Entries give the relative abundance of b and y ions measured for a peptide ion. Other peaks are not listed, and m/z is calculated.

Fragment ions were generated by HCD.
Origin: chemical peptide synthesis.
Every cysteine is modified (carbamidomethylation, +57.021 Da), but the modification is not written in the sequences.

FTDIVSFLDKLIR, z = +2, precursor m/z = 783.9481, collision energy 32
175.1190 85 y1
249.1234 119 b2
288.2030 34 y2
364.1503 619 b3
379.2502 5 y6++
401.2871 38 y3
452.7844 15 y7++
477.2344 185 b4
496.3004 67 y8++
529.3820 236 y4
545.8346 88 y9++
576.3028 44 b5
602.3766 76 y10++
640.3503 5 b11++
644.4090 131 y5
659.8901 135 y11++
663.3348 14 b6
710.4139 108 y12++
757.4930 182 y6
810.4033 5 b7
904.5615 253 y7
991.5935 999 y8
1038.5143 5 b9
1090.6619 638 y9
1203.7460 61 y10
1279.6932 6 b11
1318.7729 158 y11
1392.7773 5 b12
1419.8206 11 y12

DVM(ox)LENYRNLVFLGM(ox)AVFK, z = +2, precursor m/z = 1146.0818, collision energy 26
294.1812 924 y2
362.1380 316 b3
393.2496 272 y3
464.2867 352 y4
668.3436 690 y6
682.3373 155 b11++
755.8716 211 b12++
781.4277 194 y7
840.9243 328 b14++
844.4531 201 y14++
928.4961 687 y8
949.9606 186 b16++
999.4948 189 b17++
1037.4720 141 b8
1088.5684 450 y18++
1264.5990 284 b10
1363.6675 999 b11
1510.7358 565 b12
1623.8199 671 b13
1816.9414 160 y15
1898.9139 158 b16
1997.9823 332 b17

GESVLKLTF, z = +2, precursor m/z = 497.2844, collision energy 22
166.0863 511 y1
187.0713 620 b2
267.1339 209 y2
274.1034 213 b3
360.7364 18 y6++
373.1718 91 b4
380.2180 44 y3
404.2524 153 y7++
414.7449 67 b8++
468.7737 8 y8++
486.2558 75 b5
508.3130 276 y4
614.3508 26 b6
621.3970 850 y5
720.4655 231 y6
727.4349 214 b7
807.4974 999 y7
828.4825 462 b8

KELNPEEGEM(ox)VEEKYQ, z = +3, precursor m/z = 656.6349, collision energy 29
147.0764 432 y1
258.1448 166 b2
291.6659 18 b5++
310.1397 383 y2
356.1872 38 b6++
371.2289 199 b3
398.1978 63 y6++
420.7085 31 b7++
438.2347 372 y3
449.2193 61 b8++
471.7155 175 y7++
485.2718 514 b4
513.7405 132 b9++
564.7475 35 y9++
567.2773 581 y4
582.3246 50 b5
587.2582 184 b10++
636.7925 42 b11++
696.3199 999 y5
701.3138 60 b12++
711.3672 290 b6
742.3165 221 y12++
795.3883 557 y6
799.3380 30 y13++
840.4098 286 b7
897.4312 233 b8
911.4142 54 b15++
942.4237 170 y7
1026.4739 464 b9
1128.4878 39 y9
1173.5093 189 b10
1257.5304 17 y10
1401.6202 19 b12

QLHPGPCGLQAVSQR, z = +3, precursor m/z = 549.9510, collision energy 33
175.1190 603 y1
242.1499 62 b2
267.1452 212 b5++
303.1775 35 y2
379.2088 198 b3
390.2096 528 y3
424.1976 54 b8++
480.7396 37 b9++
489.2780 632 y4
560.3151 999 y5
630.3358 33 b6
635.3221 53 y12++
688.3737 795 y6
847.3879 358 b8
960.4720 127 b9